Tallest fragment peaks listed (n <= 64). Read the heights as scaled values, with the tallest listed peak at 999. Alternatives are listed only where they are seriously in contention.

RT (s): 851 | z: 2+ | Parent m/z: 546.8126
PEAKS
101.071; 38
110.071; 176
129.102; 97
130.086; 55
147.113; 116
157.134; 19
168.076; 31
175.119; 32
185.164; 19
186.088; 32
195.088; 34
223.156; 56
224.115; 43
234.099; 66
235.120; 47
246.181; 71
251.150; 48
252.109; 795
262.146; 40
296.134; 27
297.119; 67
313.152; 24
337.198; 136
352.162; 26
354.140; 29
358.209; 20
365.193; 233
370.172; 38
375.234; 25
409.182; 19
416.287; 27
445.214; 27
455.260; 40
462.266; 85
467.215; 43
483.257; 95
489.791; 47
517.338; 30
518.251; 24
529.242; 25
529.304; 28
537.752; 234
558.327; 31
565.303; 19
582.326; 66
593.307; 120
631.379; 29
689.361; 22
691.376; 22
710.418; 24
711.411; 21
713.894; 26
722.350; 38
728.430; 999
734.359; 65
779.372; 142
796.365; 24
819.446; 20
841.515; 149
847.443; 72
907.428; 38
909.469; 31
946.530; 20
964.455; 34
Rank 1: GGHIPNTGIVK
Confidence: almost certain
Modifications: none
Error: +1.7 ppm
Intensity explained: 70%
Bond coverage: 9 of 10
Organism: Cellulophaga lytica
Order taken from the database: none
Labelled peaks: imm(H) (110.07), y1-H2O (129.10), y1-NH3 (130.09), y1 (147.11), internal-GH (195.09), internal-HI-CO (223.16), a3 (224.12), b3-H2O (234.10), y2 (246.18), internal-HI (251.15), b3 (252.11), internal-PNT (313.15), a4 (337.20), b4 (365.19), internal-PNTG (370.17), y4 (416.29), internal-PNTGI (483.26), y9++ (489.79), y5 (517.34), internal-PNTGIV (582.33), y6 (631.38), y7-H2O (710.42), y7-NH3 (711.41), y7 (728.43), b8 (734.36), a9 (819.45), y8 (841.52), b9 (847.44)
Probable co-eluting peptide: QGQGEMSLSR (2+, m/z 546.76): y1 (175.12), b2 (186.09), y3 (375.23), y4 (462.27), y5 (593.31), y6 (722.35), y7 (779.37), y8 (907.43), y9 (964.46)

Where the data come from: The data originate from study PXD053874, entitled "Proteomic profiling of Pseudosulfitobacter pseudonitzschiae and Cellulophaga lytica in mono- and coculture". Species listed for the study: Cellulophaga lytica and Pseudosulfitobacter pseudonitzschiae. Conditions of this sample: material: cells from agar colonies; medium: RMAR agar (1.2% agar). The enzyme used for digestion was trypsin. Measured on Orbitrap Exploris 480 (HCD).